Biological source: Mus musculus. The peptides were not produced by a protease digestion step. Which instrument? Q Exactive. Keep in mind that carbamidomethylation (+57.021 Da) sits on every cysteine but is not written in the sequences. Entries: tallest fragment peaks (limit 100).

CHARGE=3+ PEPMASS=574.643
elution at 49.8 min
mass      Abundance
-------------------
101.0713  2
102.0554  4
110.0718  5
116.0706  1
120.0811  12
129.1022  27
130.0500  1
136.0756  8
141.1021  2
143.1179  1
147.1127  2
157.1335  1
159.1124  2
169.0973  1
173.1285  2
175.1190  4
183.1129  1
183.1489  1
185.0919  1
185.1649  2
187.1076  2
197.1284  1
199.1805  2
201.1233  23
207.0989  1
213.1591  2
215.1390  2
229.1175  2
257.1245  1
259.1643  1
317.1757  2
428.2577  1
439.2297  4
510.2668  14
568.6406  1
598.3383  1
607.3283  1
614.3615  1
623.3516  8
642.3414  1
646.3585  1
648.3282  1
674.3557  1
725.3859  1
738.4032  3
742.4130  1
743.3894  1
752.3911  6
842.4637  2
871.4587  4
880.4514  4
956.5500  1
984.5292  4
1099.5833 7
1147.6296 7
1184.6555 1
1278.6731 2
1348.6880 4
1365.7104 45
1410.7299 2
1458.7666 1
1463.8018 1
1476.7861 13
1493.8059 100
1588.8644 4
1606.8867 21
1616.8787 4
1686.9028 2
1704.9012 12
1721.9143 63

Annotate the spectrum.
175.12 -> y1 +R | 439.23 -> y3 +TY | 510.27 -> y4 +A | 623.35 -> y5 +I | 752.39 -> y6 +E | 880.45 -> y7 +Q | 1278.67 -> y10 +RLE | 1365.71 -> y11 +S | 1493.81 -> y12 +K | 1606.89 -> y13 +I | 229.12 -> b2 +DI | 842.46 -> b7 | 1099.58 -> b9 +QE | 1348.69 -> y11-NH3 | 674.36 -> y11-H2O^2+ | 1476.79 -> y12-NH3 | 738.40 -> y12-H2O^2+ | 1588.86 -> y13-H2O | 201.12 -> a2 | 568.64 -> precursor-H2O^3+ | 1721.91 -> precursor | 101.07 -> immonium Q | 102.06 -> immonium E | 136.08 -> immonium Y

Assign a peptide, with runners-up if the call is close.
DIKSRLEQEIATYR
Estimated confidence: confident, 99%